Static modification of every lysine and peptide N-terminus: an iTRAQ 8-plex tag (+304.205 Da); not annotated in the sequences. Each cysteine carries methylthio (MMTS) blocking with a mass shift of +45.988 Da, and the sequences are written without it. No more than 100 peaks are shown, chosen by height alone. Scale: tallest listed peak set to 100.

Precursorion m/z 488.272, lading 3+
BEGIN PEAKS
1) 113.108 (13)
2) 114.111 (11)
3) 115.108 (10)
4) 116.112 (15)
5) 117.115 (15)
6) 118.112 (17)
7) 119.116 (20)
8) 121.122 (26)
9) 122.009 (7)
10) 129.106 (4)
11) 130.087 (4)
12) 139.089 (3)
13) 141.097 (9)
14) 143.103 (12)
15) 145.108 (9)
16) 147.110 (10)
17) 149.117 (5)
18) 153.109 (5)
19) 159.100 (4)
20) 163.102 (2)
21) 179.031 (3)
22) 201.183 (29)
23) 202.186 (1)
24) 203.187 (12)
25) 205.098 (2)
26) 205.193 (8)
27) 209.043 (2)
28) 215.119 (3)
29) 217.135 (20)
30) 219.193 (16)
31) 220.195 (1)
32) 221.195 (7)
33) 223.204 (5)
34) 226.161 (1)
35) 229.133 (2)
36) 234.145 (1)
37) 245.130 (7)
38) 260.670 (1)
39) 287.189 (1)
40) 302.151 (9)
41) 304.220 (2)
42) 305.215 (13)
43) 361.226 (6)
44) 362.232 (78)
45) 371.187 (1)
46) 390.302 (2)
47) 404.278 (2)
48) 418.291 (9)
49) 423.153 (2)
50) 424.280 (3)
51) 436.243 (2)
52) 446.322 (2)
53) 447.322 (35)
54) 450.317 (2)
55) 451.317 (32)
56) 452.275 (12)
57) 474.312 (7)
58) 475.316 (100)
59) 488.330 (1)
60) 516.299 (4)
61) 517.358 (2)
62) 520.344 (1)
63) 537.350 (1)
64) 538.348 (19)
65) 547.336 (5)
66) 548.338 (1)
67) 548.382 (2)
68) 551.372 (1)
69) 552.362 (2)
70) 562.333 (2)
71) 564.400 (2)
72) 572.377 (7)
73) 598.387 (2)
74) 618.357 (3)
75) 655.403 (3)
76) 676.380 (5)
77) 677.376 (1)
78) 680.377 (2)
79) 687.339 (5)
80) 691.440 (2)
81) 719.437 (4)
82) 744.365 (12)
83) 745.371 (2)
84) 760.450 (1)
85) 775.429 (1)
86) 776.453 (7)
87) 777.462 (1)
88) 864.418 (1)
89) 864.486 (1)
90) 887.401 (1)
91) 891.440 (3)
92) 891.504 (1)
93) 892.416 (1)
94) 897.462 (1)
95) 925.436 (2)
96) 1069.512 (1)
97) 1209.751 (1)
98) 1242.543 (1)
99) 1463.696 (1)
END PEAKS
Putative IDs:
1) GLPFGCSK: 0.99
Mods: only the fixed ones
Formula: C51[13C]14H107N15[15N]2O16S2
Backbone bonds with an ion: 7 of 7
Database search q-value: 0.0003
Matched peaks:
113.108: reporter ion
114.111: reporter ion
115.108: reporter ion
116.112: reporter ion
117.115: reporter ion
118.112: reporter ion
119.116: reporter ion
121.122: reporter ion
205.098: internal FG
226.161: y1++
260.670: y2-H2O++
302.151: internal PFG
362.232: b1
447.322: a2
451.317: y1
475.316: b2
520.344: y2-H2O
538.348: y2
572.377: b3
687.339: y3
691.440: a4
719.437: b4
744.365: y4
745.371: y4 M+1
776.453: b5
777.462: b5 M+1
891.440: y5

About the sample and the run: Sample from Homo sapiens. Conditions of this sample: strain: Calu-3; material: cells. The protease used was trypsin. Mass spectrometer: TripleTOF 5600.